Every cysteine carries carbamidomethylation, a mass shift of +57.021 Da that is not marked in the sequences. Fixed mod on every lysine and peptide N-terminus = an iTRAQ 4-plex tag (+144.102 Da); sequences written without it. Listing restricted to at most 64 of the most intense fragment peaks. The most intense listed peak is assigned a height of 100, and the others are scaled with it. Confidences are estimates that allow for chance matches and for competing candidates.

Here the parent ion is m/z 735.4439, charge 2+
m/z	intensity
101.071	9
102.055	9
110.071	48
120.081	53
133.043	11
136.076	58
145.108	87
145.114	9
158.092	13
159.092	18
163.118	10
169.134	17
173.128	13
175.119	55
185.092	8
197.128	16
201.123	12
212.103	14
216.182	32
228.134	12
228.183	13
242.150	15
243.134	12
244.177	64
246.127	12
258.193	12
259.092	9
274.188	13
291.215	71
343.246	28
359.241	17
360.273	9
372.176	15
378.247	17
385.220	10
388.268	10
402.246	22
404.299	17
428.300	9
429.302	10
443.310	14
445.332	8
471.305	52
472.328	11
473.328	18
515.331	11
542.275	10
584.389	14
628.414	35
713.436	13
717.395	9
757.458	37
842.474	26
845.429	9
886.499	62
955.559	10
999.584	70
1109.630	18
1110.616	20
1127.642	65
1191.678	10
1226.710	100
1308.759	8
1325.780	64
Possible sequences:
1. VVQLEELLQVR (99%)
Elemental formula: C63[13C]3H116N17[15N]O19
Intensity explained: 60%
Cleavages seen: 10 of 10
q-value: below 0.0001
From protein: Dynein axonemal heavy chain 17 (Dnah17, Q69Z23)
Position in protein: 2095-2105
Taxon: Mus musculus
Precursor neutral mass: 1468.873 Da
Stretches of unproven order: none
Annotation:
175.119 → y(1)
274.188 → y(2)
402.246 → y(3)
515.331 → y(4)
628.414 → y(5)
757.458 → y(6)
886.499 → y(7)
999.584 → y(8)
1127.642 → y(9)
1226.710 → y(10)
244.177 → b(1)
343.246 → b(2)
471.305 → b(3)
584.389 → b(4)
713.436 → b(5)
842.474 → b(6)
955.559 → b(7)
158.092 → y(1)-NH3
385.220 → y(3)-NH3
1109.630 → y(9)-H2O
1110.616 → y(9)-NH3
216.182 → a(1)
443.310 → a(3)
228.134 → internal VQ
242.150 → internal QL
243.134 → internal LE
259.092 → internal EE
372.176 → internal LEE
101.071 → imm(Q)
102.055 → imm(E)
145.108 → cleaved tag

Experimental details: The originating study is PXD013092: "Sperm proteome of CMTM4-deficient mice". The specimen is from Mus musculus. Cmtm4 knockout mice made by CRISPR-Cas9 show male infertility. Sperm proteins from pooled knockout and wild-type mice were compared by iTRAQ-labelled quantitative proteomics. Conditions of this sample: material: sperm; itraq mix: Cmtm4 knockout and wild type. Protease for the digest: trypsin. The instrument was Q Exactive.